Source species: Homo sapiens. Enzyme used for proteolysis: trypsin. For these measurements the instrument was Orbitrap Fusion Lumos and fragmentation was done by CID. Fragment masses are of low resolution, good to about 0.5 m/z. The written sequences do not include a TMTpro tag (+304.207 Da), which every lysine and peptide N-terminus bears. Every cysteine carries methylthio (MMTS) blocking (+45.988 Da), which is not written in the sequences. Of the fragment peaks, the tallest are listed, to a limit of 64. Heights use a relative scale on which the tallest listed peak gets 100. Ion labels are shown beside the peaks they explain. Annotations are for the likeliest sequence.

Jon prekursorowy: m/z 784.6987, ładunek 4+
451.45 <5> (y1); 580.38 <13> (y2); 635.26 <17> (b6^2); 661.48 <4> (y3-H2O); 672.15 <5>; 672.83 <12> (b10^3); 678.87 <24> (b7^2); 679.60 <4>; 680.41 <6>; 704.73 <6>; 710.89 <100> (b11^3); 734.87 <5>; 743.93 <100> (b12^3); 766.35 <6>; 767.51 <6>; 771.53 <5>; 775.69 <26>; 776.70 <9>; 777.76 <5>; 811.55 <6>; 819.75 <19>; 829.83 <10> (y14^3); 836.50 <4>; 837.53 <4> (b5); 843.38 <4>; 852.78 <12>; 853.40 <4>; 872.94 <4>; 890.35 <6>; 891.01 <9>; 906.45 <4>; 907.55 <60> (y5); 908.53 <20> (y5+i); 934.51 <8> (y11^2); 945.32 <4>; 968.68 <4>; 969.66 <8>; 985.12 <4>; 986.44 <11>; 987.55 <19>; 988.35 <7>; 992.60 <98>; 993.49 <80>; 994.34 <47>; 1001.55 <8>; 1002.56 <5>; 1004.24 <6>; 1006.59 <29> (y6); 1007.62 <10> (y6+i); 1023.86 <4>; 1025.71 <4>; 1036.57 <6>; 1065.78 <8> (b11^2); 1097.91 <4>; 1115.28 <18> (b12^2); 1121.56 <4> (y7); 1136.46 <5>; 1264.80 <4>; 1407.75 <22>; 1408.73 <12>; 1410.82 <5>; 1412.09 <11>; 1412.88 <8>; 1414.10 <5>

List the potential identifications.
NTETSKSPEKDVPMVEK - 0.99

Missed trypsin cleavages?
Missed cleavages: 2; C-terminal to K6 and K10.

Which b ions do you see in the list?
b5, b6, b7, b10, b11 and b12.